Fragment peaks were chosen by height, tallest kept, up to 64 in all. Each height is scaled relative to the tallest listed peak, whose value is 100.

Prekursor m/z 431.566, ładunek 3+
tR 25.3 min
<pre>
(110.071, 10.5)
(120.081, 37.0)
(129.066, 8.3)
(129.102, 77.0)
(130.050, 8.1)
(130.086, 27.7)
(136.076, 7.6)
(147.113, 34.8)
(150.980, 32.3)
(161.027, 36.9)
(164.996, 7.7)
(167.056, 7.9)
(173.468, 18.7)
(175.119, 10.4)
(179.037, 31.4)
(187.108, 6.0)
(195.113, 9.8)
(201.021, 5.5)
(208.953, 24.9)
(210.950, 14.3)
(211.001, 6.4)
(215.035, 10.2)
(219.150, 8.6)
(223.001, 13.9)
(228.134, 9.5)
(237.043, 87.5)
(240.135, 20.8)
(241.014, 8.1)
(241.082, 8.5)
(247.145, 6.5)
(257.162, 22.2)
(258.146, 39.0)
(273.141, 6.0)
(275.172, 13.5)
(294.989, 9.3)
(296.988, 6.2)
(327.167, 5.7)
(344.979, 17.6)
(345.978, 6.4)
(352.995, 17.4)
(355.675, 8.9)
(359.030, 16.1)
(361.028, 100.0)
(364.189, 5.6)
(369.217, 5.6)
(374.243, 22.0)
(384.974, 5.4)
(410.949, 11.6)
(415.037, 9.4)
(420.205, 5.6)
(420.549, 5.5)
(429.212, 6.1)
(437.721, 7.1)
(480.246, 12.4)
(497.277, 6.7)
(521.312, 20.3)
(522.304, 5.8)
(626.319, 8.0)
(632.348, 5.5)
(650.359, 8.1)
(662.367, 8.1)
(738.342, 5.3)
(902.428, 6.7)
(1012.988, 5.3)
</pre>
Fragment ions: 129.102 -> b2++ | 258.146 -> b4++ | 120.081 -> immonium F | 147.113 -> y1 | 130.086 -> y1-NH3 | 257.162 -> y2-H2O | 374.243 -> y3 | 521.312 -> y4 | 275.172 -> y2 | 650.359 -> y5 | 626.319 -> b5-NH3 | 902.428 -> b7-NH3 | 497.277 -> b4-H2O | 369.217 -> b3-NH3 | 632.348 -> y5-H2O
Sequences that fit:
  KKEEQEFVQK, 99%
Modifications: none
Chemical formula: C57H93N15O19
Monoisotopic mass: 1291.6772 Da
Bonds covered: 7 of 9
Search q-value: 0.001
From protein: Isoform 2 of STE20-like serine/threonine-protein kinase (SLK, Q9H2G2-2)
Residues: 926-935
Protein's organism: Homo sapiens
Neutral mass: 1291.676 Da
Order taken from the database: none

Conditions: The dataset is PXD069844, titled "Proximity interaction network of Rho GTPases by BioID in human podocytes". The sample was taken from Homo sapiens. Doxycycline-induced BirA-Rho GTPase, 50 uM biotin 16 h, RIPA lysis, streptavidin pulldown, gel stacking band, trypsin digestion, nanoLC 3 h gradient, Orbitrap Fusion HCD, Mascot search. Experimental condition: material: immortalized podocytes, streptavidin pulldown; treatment: BioID bait Rac1; genotype: nucleotide-free mutant. The protease used was trypsin. The instrument in this experiment was Orbitrap Fusion.